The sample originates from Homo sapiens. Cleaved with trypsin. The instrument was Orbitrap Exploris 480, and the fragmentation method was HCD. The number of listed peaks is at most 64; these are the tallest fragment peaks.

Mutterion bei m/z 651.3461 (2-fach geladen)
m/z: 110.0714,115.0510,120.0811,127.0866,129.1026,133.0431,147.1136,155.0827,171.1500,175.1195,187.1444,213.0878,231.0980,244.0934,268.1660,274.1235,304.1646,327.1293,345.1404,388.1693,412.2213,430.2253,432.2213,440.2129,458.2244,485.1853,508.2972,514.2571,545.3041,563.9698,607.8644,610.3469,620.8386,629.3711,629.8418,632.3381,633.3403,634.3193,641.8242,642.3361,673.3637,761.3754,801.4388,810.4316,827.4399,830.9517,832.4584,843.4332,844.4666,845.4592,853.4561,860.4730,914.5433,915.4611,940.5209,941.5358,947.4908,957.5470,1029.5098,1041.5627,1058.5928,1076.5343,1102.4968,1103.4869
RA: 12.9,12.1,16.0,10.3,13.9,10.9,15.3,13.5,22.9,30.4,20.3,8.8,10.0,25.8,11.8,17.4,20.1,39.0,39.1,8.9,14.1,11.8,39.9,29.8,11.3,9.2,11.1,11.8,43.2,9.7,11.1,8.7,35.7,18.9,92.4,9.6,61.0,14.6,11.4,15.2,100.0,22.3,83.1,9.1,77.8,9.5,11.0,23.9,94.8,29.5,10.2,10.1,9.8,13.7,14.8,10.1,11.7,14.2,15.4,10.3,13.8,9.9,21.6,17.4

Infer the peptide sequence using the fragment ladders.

Given a precursor m/z of 651.3461 and a charge of 2+, the neutral mass equals 1300.678 Da.

The y-ion series, read from the C-terminus, with a start of 19.018 (water plus a proton):
y1 175.1195: +156.1017 = R
y2 304.1646: +129.0451 = E
y3 432.2213: +128.0567 = Q
y4 545.3041: +113.0828 = L/I
y5 673.3637: +128.0596 = Q
y6 844.4666: +171.1029 = K(+43.01)
y7 957.5470: +113.0804 = L/I
y8 1058.5928: +101.0458 = T
The last y ion falls 243.09 short of MH+, which corresponds to a gap consistent with D + Q, or E + N, or G + W

b series, reading in from the N-terminus, initial value a proton (1.007):
b 115.0510: +114.0437 = tentatively N, or G + G
b 244.0934: +129.0424 = E
b 345.1404: +101.0470 = T
b 458.2244: +113.0840 = L/I

These steps get as far as {114.0437}ETLK(+43.01)QLQER, leaving the gaps open. L is written for L/I.

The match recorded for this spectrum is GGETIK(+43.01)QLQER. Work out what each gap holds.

GG weighs 114.043, for the gap of 114.0437.
Calculated mass 1300.674 Da; observed 1300.678 Da.

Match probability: 0.90
What each peak is: 115.0510 = b2, 175.1195 = y1, 213.0878 = int(ET-H2O), 231.0980 = int(ET), 244.0934 = b3, 304.1646 = y2, 327.1293 = b4-H2O, 345.1404 = b4, 432.2213 = y3, 440.2129 = b5-H2O, 458.2244 = b5, 545.3041 = y4, 642.3361 = p-H2O++, 673.3637 = y5, 827.4399 = y6-NH3, 844.4666 = y6, 940.5209 = y7-NH3, 957.5470 = y7, 1041.5627 = y8-NH3, 1058.5928 = y8